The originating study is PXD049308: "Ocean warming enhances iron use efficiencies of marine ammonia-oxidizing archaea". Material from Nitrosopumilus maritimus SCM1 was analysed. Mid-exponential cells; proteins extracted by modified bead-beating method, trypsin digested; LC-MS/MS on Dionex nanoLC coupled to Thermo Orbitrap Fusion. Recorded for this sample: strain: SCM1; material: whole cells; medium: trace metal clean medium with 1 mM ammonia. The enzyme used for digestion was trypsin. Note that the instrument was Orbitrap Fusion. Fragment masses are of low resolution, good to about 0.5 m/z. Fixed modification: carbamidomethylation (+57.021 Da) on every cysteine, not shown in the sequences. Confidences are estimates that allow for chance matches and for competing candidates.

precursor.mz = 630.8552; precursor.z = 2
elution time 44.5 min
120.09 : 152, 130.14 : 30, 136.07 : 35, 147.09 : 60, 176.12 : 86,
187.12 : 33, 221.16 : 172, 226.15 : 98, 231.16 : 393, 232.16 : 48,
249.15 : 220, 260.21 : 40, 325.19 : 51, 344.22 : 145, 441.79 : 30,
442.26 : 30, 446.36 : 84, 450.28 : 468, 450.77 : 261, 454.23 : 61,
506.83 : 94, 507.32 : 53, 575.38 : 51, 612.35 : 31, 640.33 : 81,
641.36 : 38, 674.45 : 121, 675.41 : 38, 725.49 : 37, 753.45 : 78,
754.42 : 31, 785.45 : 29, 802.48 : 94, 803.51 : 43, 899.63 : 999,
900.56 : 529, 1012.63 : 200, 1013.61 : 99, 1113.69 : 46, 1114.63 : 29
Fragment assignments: 899.63 is y(7) | 900.56 is y(7) 13C | 450.28 is y(7)²⁺ | 231.16 is b(2)-H2O | 249.15 is b(2) | 1012.63 is y(8) | 221.16 is a(2) | 344.22 is b(3)-H2O | 674.45 is y(5) | 1013.61 is y(8) 13C | 802.48 is y(6) | 506.83 is y(8)²⁺ | 446.36 is y(3) | 147.09 is y(1) | 575.38 is y(4) | 1113.69 is y(9) | 803.51 is y(6) 13C | 260.21 is y(2) | 675.41 is y(5) 13C | 442.26 is b(4)-NH3 | 130.14 is y(1)-NH3 | 1114.63 is b(9) | 785.45 is y(6)-NH3
Match: FTLPQVEWLK
ID confidence: 99%
Alternative assignments: none
Formula: C62H93N13O15
Monoisotopic mass: 1259.6914 Da
Precursor error: +3.5 ppm
Matched intensity: 77%
Backbone bonds with an ion: 9 of 9
Observed mass: 1259.696 Da
Stretches of unproven order: none